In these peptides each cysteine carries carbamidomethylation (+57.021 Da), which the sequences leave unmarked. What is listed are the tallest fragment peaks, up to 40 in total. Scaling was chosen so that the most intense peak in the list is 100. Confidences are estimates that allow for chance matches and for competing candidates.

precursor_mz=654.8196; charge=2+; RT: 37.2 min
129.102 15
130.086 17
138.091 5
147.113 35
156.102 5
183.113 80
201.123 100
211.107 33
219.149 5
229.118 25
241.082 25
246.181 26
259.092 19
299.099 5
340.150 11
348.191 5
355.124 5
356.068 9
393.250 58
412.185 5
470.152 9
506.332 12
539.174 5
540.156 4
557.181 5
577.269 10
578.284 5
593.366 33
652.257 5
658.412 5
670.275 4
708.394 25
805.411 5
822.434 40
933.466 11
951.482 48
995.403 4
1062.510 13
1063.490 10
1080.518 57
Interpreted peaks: 129.102 y1-H2O, 130.086 y1-NH3, 147.113 y1, 201.123 a2, 211.107 b2-H2O, 229.118 b2, 241.082 EE-H2O internal, 246.181 y2, 259.092 EE internal, 340.150 b3-H2O, 348.191 SIF internal, 393.250 y3, 506.332 y4, 593.366 y5, 708.394 y6, 805.411 y7-NH3, 822.434 y7, 933.466 y8-H2O, 951.482 y8, 1062.510 y9-H2O, 1063.490 y9-NH3, 1080.518 y9
Assignment: EVEENDSIFVK
Reliability: high
Formula: C57H89N13O22
Calculated mass: 1307.6245 Da
Error: +0.1 ppm
Cleavages seen: 9 of 10
Protein: Fanconi anemia group D2 protein (FANCD2, Q9BXW9)
Organism: Homo sapiens
Observed mass: 1307.625 Da
Residues the ladder does not order: E1-V2

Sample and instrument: The sample derives from Homo sapiens. Fragmentation used: HCD.